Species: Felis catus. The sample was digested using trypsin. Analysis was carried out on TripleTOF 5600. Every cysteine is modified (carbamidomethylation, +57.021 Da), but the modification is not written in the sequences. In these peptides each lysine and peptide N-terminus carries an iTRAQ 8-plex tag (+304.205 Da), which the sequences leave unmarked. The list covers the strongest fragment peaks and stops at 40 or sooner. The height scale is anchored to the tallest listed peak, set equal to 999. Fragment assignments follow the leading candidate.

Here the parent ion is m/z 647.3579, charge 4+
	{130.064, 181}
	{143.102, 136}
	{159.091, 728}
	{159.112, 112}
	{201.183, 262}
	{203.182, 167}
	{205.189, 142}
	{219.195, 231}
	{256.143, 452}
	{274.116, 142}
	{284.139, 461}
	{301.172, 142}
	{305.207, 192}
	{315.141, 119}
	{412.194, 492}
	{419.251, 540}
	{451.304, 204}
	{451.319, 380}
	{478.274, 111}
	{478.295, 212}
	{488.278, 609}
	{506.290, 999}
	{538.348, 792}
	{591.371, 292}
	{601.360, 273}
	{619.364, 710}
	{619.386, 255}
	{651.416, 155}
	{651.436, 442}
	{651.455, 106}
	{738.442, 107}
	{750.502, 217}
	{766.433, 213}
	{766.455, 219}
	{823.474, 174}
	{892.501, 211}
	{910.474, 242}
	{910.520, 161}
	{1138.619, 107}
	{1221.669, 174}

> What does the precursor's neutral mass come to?
M = (m/z − 1.00728) × 4 = 2585.402 Da.

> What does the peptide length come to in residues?
17 amino acid residues.

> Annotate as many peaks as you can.
451.32 y1, 538.35 y2, 651.44 y3, 750.50 y4, 419.25 b1, 506.29 b2, 619.36 b3, 766.43 b4, 823.47 b5, 1138.62 b8, 488.28 b2-H2O, 601.36 b3-H2O, 478.30 a2, 591.37 a3, 738.44 a4, 256.14 internal WP-CO, 284.14 internal WP, 159.09 immonium W

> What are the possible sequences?
1. NSLFGSVETWPWQVLSK: 0.99

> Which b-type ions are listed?
b1, b2, b3, b4, b5 and b8.